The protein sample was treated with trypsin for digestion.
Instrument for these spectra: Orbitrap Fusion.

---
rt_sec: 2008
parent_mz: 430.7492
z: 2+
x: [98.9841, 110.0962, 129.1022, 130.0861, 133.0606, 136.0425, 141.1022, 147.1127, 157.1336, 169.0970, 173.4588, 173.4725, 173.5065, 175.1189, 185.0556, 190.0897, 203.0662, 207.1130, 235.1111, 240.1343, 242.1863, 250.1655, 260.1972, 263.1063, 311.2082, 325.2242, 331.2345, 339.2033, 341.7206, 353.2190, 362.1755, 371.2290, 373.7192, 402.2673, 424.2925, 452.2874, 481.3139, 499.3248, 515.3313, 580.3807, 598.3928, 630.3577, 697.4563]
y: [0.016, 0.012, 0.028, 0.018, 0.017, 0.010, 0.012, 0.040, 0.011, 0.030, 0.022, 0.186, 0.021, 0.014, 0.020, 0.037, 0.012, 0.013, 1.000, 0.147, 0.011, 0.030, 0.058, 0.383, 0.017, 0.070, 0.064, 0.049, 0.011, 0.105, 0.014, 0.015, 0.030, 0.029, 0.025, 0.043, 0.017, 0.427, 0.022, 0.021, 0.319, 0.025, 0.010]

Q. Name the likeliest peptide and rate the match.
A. M[+31.9898]VVPAALK, 0.90

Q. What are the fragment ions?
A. 147.1127 (y1 +K), 260.1972 (y2 +L), 331.2345 (y3 +A), 402.2673 (y4 +A), 499.3248 (y5 +P), 250.1655 (y5++), 598.3928 (y6 +V), 697.4563 (y7 +V), 263.1063 (b2 +M[+31.9898]V), 362.1755 (b3 +V), 129.1022 (y1-H2O), 130.0861 (y1-NH3), 242.1863 (y2-H2O), 136.0425 (a1), 235.1111 (a2), 141.1022 (internal PA-CO), 169.0970 (internal PA), 240.1343 (internal PAA), 339.2033 (internal VPAA), 353.2190 (internal PAAL)

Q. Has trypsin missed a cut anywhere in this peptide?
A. Count: 0.

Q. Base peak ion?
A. What appears at m/z 235.1111 is a2, namely the first 2 residues (MV), charge 1+, minus CO.

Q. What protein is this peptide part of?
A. Large ribosomal subunit protein uL13 (RPL13A, Q95307), residues 114 to 121 (shared; other genes: 3).